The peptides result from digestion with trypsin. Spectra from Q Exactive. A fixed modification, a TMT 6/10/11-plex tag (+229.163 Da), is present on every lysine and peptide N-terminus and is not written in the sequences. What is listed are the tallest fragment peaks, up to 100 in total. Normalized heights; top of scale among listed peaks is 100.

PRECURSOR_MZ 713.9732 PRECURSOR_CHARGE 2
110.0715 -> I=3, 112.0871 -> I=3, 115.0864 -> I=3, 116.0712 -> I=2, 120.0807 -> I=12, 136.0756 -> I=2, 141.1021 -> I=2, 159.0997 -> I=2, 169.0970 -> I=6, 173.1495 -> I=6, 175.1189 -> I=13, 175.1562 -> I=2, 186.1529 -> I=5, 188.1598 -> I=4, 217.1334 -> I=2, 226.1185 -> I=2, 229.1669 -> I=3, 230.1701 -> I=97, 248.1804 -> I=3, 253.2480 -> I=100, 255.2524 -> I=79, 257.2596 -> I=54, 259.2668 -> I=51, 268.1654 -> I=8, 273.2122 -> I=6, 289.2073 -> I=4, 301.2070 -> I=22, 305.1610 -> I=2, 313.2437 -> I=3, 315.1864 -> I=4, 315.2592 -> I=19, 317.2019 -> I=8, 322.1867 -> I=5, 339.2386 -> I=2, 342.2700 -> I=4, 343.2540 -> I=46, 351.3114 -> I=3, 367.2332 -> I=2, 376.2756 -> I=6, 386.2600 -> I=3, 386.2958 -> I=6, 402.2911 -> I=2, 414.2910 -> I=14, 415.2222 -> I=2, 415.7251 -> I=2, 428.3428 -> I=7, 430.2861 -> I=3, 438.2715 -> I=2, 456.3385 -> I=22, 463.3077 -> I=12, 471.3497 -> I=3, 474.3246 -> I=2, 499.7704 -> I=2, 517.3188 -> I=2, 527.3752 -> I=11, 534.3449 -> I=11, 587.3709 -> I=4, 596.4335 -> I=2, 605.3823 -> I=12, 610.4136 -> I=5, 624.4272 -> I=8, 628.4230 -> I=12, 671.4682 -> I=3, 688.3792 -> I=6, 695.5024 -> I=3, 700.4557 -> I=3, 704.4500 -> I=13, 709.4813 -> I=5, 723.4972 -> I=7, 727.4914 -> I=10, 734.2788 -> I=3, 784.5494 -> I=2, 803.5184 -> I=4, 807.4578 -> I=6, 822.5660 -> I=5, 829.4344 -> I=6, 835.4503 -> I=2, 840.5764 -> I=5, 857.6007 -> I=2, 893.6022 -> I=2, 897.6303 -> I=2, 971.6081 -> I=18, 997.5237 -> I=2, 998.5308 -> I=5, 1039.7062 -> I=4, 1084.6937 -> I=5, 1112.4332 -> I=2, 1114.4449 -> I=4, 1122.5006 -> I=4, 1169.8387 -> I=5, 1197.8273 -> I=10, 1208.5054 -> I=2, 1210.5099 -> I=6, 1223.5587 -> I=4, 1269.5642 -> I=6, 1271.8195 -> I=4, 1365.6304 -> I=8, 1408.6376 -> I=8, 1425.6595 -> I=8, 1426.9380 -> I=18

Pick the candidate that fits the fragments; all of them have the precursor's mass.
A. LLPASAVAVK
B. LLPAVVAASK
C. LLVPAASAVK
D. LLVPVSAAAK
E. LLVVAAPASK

LLPAVVAASK, option B. Totals of matched b and y ions: 7 for A, 14 for B, 7 for C, 5 for D and 8 for E.

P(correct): 0.99
Fragment annotation: 230.17: whole tag; 343.25: b1+; 456.34: b2+; 315.26: a1+; 971.61: y8+; 1426.94: p+; 704.45: y5+; 605.38: y4+; 463.31: y2+; 534.34: y3+; 268.17: int PAV; 624.43: b4+; 428.34: a2+; 723.50: b5+; 376.28: y1+; 822.57: b6+; 1084.69: y9+; 587.37: y4-H2O+; 803.52: y6+; 695.50: a5+; 893.60: b7+; 517.32: y3-NH3+; 367.23: int PAVV; 438.27: int PAVVA; 596.43: a4+